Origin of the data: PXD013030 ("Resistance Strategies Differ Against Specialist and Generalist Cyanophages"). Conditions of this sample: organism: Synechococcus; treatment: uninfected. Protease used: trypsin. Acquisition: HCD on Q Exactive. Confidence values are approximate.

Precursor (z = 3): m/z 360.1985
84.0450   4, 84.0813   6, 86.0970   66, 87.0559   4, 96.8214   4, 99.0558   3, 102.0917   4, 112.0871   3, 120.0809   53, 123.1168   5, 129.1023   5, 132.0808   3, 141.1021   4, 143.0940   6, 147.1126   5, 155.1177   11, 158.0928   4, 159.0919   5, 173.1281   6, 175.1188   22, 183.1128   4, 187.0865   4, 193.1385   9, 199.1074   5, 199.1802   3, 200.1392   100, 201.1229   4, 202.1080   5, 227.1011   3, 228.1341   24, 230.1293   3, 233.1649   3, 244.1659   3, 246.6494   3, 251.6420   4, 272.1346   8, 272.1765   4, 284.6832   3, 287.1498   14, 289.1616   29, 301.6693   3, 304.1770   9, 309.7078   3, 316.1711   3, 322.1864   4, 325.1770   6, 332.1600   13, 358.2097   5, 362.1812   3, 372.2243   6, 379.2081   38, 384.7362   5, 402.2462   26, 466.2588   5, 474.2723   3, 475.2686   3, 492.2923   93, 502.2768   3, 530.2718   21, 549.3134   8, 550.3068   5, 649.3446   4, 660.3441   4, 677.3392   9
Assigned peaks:
m/z 175.1188: y_1
m/z 289.1616: y_2
m/z 402.2462: y_3
m/z 549.3134: y_4
m/z 466.2588: y_7++
m/z 304.1770: b_2
m/z 530.2718: b_4
m/z 677.3392: b_5
m/z 158.0928: y_1-NH3
m/z 272.1346: y_2-NH3
m/z 660.3441: y_5-H2O
m/z 287.1498: b_2-NH3
m/z 502.2768: a_4
m/z 649.3446: a_5
m/z 199.1074: int. PE-CO
m/z 200.1392: int. LN-CO
m/z 227.1011: int. PE
m/z 228.1341: int. LN
m/z 84.0450: immonium E-H2O
m/z 86.0970: immonium L/I
m/z 87.0559: immonium N
m/z 112.0871: immonium R-NH3
m/z 120.0809: immonium F
Ranking:
1. FRPEFLNR (very high)
Modified residues: none; Measured neutral mass: 1077.574 Da; Order not shown by the fragments: P3-E4